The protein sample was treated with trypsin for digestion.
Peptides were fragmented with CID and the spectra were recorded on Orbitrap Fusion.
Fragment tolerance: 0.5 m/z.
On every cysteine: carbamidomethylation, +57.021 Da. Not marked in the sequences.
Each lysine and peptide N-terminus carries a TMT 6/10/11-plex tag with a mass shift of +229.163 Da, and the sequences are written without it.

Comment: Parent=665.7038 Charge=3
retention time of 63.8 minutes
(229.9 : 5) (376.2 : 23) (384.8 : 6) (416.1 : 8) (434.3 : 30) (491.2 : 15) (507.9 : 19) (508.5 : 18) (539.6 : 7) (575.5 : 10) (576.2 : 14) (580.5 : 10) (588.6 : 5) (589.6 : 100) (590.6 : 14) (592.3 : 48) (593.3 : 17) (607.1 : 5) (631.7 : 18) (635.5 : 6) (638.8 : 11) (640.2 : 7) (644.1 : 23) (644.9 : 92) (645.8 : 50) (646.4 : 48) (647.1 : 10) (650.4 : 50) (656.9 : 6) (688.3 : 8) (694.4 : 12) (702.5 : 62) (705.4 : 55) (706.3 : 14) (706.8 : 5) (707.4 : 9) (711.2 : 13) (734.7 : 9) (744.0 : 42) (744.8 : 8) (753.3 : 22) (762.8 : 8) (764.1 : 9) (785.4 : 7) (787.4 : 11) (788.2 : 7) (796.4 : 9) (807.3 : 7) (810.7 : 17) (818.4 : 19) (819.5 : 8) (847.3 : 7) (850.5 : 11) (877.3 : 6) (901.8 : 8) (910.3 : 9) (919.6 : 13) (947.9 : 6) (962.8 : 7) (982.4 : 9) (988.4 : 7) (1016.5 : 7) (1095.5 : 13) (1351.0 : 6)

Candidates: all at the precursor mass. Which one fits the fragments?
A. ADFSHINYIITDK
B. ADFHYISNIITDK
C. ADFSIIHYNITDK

A. The matched b and y ions number 15 for A, 11 for B and 13 for C.

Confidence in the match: near certain, 99%
Identified fragments:
| m/z | ion |
|---|---|
| 589.6 | b8 2+ |
| 702.5 | b10 2+ |
| 705.4 | y4 |
| 650.4 | b4 |
| 592.3 | y3 |
| 744.0 | b11-H2O 2+ |
| 376.2 | y1 |
| 753.3 | b11 2+ |
| 507.9 | b7 2+ |
| 818.4 | y5 |
| 593.3 | y3 iso1 |
| 810.7 | b12 2+ |
| 491.2 | y2 |
| 706.3 | y4 iso1 |
| 1095.5 | y7 |
| 787.4 | b5 |
| 416.1 | b2 |
| 688.3 | y4-NH3 |
| 819.5 | y5 iso1 |